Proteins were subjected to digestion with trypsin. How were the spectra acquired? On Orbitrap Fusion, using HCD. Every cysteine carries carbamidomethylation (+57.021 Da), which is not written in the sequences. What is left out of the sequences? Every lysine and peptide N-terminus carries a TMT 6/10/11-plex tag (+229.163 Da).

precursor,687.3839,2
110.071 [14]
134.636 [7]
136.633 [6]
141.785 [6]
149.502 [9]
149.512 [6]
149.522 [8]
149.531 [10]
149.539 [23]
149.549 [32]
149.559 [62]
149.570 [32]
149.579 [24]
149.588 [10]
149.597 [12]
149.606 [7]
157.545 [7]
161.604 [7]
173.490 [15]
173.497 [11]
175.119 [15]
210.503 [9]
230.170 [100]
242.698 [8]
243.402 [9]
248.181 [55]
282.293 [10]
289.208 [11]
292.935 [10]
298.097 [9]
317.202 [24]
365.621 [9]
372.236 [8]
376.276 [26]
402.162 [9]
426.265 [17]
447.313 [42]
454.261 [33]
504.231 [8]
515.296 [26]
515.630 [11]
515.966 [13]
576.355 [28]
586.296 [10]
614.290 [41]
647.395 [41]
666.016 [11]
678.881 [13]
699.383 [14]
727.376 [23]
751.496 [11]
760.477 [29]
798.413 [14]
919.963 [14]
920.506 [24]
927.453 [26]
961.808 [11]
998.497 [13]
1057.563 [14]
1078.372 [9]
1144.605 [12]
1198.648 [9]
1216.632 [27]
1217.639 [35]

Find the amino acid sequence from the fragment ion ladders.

The precursor at m/z 687.3839 with charge 2+ has a neutral mass of 1372.753 Da.

In the y series, reading runs from the C-terminus and begins at water plus a proton (19.018):
y1 376.276: +357.258 = K(+229.16)
y2 447.313: +71.037 = A
y3 576.355: +129.042 = E
y4 647.395: +71.040 = A
y5 760.477: +113.082 = L/I
y6 920.506: +160.029 = C(+57.02)
y7 1057.563: +137.057 = H
Going from the last y ion to the whole peptide (MH+): 316.20 = S with the terminal +229.16

Series: b; read from: N-terminus; start: a proton (1.007):
b1 317.202: +316.195 = S with the terminal +229.16
b2 454.261: +137.059 = H
b3 614.290: +160.029 = C(+57.02)
b4 727.376: +113.086 = L/I
b5 798.413: +71.037 = A
b6 927.453: +129.040 = E
b7 998.497: +71.044 = A
Subtracting water and the last b ion from MH+: 357.25 = K(+229.16)

The spectrum is assigned to SHCIAEAK, calculated mass 1372.754 Da. Telling L from I takes more than these masses.

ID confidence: 0.99
Explained peaks: 230.17 [tag ion] | 447.31 [y2] | 647.40 [y4] | 614.29 [b3] | 454.26 [b2] | 760.48 [y5] | 576.36 [y3] | 927.45 [b6] | 376.28 [y1] | 920.51 [y6] | 317.20 [b1] | 727.38 [b4] | 426.27 [a2] | 798.41 [b5] | 110.07 [imm. H] | 1057.56 [y7] | 699.38 [a4] | 998.50 [b7] | 289.21 [a1] | 586.30 [a3]